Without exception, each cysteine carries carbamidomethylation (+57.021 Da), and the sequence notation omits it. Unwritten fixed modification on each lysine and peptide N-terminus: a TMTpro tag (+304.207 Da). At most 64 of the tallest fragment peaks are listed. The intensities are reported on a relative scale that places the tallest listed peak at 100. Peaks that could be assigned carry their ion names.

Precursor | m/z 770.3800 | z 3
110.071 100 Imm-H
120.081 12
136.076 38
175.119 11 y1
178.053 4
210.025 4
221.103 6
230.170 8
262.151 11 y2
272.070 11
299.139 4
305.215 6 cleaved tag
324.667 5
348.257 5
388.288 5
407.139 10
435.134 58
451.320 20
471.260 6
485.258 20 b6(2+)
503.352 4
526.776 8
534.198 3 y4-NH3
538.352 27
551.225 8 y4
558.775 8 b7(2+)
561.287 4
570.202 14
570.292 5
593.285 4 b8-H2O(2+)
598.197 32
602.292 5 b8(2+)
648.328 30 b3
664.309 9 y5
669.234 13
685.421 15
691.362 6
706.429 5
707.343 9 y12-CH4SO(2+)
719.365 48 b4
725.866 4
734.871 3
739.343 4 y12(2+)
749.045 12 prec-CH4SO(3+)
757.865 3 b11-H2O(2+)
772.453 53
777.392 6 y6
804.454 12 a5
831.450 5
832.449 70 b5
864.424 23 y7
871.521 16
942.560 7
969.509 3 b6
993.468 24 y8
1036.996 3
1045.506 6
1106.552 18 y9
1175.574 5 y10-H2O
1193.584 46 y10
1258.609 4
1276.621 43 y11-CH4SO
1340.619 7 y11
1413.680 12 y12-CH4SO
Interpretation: NNDALHM[+15.9949]SLESLICESR (99%)
PTMs: oxidation on M7; Formula: C88[13C]7H158N26[15N]2O34S2; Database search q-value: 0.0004; Species: Mus musculus

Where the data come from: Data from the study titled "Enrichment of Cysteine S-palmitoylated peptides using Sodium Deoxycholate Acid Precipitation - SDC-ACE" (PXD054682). Species listed for the study: Acyrthosiphon pisum and Mus musculus. Conditions of this sample: material: tissue membrane protein fraction (pooled TMT mix of six tissues); tmt channels: kidney, heart, brain, liver, brown adipose tissue, white adipose tissue (2 replicates each), tissue mixture; extract: SDC-ACE enriched de-palmitoylated peptides; method: TMTpro labelling, high pH RP fractionation, Orbitrap Exploris 480, HCD; fraction: high pH fraction 04. The sample was digested using trypsin. The experiment used HCD for fragmentation.